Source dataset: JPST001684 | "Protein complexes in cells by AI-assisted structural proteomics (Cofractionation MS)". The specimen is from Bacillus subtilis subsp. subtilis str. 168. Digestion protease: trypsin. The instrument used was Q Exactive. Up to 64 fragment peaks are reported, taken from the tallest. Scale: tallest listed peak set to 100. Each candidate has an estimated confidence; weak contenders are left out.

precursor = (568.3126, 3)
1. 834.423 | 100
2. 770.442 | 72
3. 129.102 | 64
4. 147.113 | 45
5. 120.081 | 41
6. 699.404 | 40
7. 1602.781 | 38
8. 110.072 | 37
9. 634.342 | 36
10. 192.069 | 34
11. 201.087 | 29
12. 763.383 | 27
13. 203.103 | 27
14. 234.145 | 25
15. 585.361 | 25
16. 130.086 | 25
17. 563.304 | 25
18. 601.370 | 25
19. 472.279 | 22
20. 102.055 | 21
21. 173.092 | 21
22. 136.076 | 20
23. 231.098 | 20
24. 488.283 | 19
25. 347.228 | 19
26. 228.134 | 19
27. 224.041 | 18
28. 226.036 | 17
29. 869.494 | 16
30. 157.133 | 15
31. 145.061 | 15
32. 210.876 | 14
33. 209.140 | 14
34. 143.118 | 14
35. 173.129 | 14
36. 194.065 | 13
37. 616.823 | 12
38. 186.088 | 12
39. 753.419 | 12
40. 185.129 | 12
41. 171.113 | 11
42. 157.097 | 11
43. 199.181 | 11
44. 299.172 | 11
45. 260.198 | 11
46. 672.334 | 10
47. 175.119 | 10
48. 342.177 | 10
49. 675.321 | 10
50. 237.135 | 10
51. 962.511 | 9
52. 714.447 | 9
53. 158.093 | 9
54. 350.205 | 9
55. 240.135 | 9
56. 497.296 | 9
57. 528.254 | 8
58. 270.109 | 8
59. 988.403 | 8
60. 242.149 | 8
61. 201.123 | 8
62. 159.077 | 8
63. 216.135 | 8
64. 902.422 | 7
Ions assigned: y(1) (147.113), y(2) (234.145), y(3) (347.228), y(5) (563.304), y(6) (634.342), y(7) (763.383), y(8) (834.423), b(4) (472.279), b(5) (585.361), b(6) (699.404), b(6)^2+ (350.205), b(7) (770.442), y(1)-H2O (129.102), y(1)-NH3 (130.086), y(2)-H2O (216.135), b(7)-NH3 (753.419), int. AVA (242.149), int. INA (299.172), imm E (102.055)
Rank 1: KTELINAVAEASELSK
Probability: 99%
PTMs: none | Precursor error: +0.6 ppm | Bond coverage: 11 of 15 | Taxon: Bacillus subtilis | Measured neutral mass: 1701.916 Da